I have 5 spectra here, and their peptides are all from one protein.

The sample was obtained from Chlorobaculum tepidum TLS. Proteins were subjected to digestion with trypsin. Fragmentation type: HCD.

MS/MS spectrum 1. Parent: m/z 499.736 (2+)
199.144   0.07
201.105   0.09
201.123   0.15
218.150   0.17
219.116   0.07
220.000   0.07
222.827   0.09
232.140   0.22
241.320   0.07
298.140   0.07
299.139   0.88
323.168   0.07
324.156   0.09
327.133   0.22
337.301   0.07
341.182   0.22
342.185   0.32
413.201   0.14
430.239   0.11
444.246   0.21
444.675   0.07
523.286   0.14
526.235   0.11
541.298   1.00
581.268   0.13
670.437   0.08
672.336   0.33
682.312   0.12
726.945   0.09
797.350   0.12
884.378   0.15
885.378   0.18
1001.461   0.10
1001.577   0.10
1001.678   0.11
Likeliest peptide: YYMPPEAK
Posterior probability: 0.99
Lower-ranked matches: none
Identified fragments: 218.150 = y2 +AK, 444.246 = y4 +PE, 541.298 = y5 +P, 672.336 = y6 +M, 327.133 = b2 +YY, 201.123 = y2-17, 523.286 = y5-18, 299.139 = a2, 298.140 = PEA internal, 324.156 = PPE internal

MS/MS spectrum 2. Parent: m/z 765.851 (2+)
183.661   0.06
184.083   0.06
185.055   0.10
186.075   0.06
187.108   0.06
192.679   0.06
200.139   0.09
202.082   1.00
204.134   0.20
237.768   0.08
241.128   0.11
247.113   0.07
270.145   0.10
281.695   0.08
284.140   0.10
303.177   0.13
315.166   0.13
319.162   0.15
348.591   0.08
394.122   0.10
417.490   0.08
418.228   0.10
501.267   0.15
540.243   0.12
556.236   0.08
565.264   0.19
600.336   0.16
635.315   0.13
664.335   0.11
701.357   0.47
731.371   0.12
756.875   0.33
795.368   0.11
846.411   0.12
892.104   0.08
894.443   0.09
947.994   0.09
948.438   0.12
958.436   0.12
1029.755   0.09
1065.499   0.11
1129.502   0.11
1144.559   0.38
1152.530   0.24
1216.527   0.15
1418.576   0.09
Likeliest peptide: SNLSGNYMVM(ox)VDGK
Posterior probability: 0.99
Lower-ranked matches: none
Identified fragments: 204.134 = y2 +GK, 319.162 = y3 +D, 418.228 = y4 +V, 565.264 = y5 +M(ox), 664.335 = y6 +V, 795.368 = y7 +M, 958.436 = y8 +Y, 1129.502 = y10 +GN, 1216.527 = y11 +S, 202.082 = b2 +SN, 315.166 = b3 +L, 187.108 = y2-17, 501.267 = y5-64, 600.336 = y6-64, 731.371 = y7-64, 894.443 = y8-64, 1065.499 = y10-64, 1152.530 = y11-64, 185.055 = b2-17, 556.236 = b6-17, 247.113 = VM(ox) internal

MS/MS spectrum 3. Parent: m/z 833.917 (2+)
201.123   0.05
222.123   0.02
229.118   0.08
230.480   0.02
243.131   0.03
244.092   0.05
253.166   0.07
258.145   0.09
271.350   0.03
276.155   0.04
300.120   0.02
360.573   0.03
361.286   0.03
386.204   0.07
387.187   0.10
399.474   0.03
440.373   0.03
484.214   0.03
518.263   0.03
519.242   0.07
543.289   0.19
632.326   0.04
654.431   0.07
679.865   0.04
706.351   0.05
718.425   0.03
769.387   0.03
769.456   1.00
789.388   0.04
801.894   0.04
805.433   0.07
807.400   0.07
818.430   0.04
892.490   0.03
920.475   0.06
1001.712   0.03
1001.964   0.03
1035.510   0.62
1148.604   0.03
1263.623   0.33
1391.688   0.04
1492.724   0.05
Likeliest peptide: LRGTDYTLDIDQEK
Posterior probability: 0.99
Lower-ranked matches: none
Identified fragments: 276.155 = y2 +EK, 519.242 = y4 +DQ, 632.326 = y5 +I, 543.289 = b5, 706.351 = b6 +Y, 807.400 = b7 +T, 1035.510 = b9 +LD, 518.263 = b9^2, 1148.604 = b10 +I, 1263.623 = b11 +D, 1391.688 = b12 +Q, 258.145 = y2-18, 386.204 = y3-18, 387.187 = y3-17, 253.166 = b2-17, 789.388 = b7-18, 201.123 = LD-28 internal, 229.118 = LD internal, 244.092 = DQ internal

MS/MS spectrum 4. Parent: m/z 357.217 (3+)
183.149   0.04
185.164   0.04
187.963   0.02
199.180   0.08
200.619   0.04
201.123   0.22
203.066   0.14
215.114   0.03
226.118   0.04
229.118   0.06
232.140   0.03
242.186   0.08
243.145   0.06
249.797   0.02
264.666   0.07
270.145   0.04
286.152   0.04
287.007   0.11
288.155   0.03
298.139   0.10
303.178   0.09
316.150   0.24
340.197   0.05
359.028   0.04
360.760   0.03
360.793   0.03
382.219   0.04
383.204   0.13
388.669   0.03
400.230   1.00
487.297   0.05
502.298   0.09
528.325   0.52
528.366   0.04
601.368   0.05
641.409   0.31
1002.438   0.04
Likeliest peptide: LSDLIKPAGR
Posterior probability: 0.99
Lower-ranked matches: none
Identified fragments: 232.140 = y2 +GR, 303.178 = y3 +A, 400.230 = y4 +P, 200.619 = y4^2, 528.325 = y5 +K, 264.666 = y5^2, 641.409 = y6 +I, 201.123 = b2 +LS, 316.150 = b3 +D, 215.114 = y2-17, 286.152 = y3-17, 382.219 = y4-18, 383.204 = y4-17, 298.139 = b3-18, 288.155 = a3, 203.066 = SD internal, 226.118 = PAG internal, 229.118 = DL internal, 242.186 = IK internal

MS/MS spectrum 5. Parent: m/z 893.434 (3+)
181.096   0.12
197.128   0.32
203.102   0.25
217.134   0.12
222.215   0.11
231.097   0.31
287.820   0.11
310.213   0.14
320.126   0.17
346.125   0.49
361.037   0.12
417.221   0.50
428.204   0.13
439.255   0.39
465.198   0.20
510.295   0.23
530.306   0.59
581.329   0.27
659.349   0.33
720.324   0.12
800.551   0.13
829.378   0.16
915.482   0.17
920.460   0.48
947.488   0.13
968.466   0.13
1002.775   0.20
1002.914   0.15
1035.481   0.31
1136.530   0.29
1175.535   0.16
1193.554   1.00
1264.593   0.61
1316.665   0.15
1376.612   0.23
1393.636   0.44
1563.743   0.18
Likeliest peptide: TEDFLPVLEAAVEAGTDNFEIGGGAR
Posterior probability: 0.99
Lower-ranked matches: none
Identified fragments: 417.221 = y5, 530.306 = y6 +I, 659.349 = y7 +E, 920.460 = y9 +NF, 1035.481 = y10 +D, 1136.530 = y11 +T, 1193.554 = y12 +G, 1264.593 = y13 +A, 1393.636 = y14 +E, 1563.743 = y16 +AV, 231.097 = b2 +TE, 346.125 = b3 +D, 915.482 = b8, 1175.535 = y12-18, 1376.612 = y14-17, 203.102 = a2, 197.128 = PV internal, 310.213 = LPV internal, 439.255 = PVLE internal, 510.295 = PVLEA internal, 581.329 = PVLEAA internal

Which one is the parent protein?
Oxaloacetate decarboxylase, alpha subunit (oadA, Q8KE56).

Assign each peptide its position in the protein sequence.
TEDFLPVLEAAVEAGTDNFEIGGGAR (25-50), LRGTDYTLDIDQEK (261-274), YYMPPEAK (289-296), LSDLIKPAGR (496-505), SNLSGNYMVMVDGK (506-519).

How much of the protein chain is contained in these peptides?
In residues: 72 of 627, or 11%.